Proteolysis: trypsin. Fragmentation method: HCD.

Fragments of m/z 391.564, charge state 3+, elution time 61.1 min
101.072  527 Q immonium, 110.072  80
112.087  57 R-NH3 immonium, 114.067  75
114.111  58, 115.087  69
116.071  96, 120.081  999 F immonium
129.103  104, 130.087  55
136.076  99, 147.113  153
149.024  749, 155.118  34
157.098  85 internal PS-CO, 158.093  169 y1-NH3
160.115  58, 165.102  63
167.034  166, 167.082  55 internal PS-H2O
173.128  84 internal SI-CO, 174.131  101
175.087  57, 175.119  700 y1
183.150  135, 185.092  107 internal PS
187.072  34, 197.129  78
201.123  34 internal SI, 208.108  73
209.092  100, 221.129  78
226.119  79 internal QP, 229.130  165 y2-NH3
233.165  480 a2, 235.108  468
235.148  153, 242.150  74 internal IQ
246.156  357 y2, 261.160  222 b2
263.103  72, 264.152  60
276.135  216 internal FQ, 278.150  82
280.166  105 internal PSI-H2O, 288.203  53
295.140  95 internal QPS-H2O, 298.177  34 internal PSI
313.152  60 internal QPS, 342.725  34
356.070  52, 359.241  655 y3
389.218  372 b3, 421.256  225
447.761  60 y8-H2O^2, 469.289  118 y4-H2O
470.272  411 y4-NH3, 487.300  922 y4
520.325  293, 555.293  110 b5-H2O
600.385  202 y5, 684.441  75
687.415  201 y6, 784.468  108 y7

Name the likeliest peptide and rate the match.
LFQPSIQLAR [confident, 99%]

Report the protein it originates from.
Glutathione hydrolase 1 proenzyme (GGT1, P19440), residues 156 to 165; it is shared, with other genes numbering 2.

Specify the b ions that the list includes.
b2 and b3.

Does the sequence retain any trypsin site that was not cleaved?
The peptide contains none.